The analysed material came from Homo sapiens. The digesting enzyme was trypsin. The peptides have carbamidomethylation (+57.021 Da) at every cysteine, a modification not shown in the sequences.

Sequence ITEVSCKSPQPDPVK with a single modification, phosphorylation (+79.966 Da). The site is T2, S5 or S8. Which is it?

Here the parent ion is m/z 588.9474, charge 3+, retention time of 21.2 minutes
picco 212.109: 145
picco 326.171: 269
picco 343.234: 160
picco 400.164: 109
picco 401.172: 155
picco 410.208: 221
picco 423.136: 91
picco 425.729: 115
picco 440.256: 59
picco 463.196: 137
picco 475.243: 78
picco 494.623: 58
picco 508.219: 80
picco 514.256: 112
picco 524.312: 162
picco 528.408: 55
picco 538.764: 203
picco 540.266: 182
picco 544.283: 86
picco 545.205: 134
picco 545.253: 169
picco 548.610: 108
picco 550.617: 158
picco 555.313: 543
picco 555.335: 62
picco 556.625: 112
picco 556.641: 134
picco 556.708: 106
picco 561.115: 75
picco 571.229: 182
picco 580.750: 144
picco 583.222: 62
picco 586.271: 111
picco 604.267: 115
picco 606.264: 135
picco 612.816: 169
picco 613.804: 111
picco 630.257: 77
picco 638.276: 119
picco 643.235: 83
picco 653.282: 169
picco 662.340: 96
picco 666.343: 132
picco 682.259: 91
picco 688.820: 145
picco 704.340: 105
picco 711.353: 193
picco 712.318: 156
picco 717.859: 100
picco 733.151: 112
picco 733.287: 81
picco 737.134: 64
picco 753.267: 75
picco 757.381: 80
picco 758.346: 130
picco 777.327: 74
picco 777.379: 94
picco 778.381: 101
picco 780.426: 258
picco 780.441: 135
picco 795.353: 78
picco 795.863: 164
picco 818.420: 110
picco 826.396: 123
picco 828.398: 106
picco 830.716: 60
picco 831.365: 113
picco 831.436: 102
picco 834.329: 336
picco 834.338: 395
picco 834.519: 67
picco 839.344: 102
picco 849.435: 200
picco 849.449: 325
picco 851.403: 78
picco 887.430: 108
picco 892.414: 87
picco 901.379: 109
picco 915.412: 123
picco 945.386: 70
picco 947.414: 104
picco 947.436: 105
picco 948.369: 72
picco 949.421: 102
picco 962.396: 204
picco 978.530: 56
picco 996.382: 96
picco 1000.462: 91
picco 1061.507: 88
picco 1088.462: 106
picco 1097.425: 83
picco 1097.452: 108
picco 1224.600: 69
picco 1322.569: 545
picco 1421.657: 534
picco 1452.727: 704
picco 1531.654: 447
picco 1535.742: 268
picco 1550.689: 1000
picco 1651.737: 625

A modification at S8 accounts for b7+ at 818.420 and y8+ at 947.414, whereas one at S5 does not. The assignment to S8 agrees with b7+ at 818.420, y11+ at 1322.569 and y13+ at 1550.689, while the assignment to T2 does not. So it is S8: ITEVSCKS[Phospho]PQPDPVK.

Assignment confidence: 0.98
Peaks accounted for:
| m/z | ion |
|---|---|
| 326.171 | b3-H2O+ |
| 343.234 | y3+ |
| 440.256 | y4-H2O+ |
| 555.313 | y5+ |
| 612.816 | y11-H3PO4++ |
| 653.282 | y11-NH3++ |
| 662.340 | y12-H3PO4++ |
| 666.343 | y6-NH3+ |
| 711.353 | b13-H3PO4++ |
| 777.379 | y14-H3PO4++ |
| 780.426 | y7+ |
| 818.420 | b7+ |
| 849.449 | y8-H3PO4+ |
| 887.430 | b8-H3PO4+ |
| 947.414 | y8+ |
| 1224.600 | y11-H3PO4+ |
| 1322.569 | y11+ |
| 1421.657 | y12+ |
| 1452.727 | y13-H3PO4+ |
| 1550.689 | y13+ |
| 1651.737 | y14+ |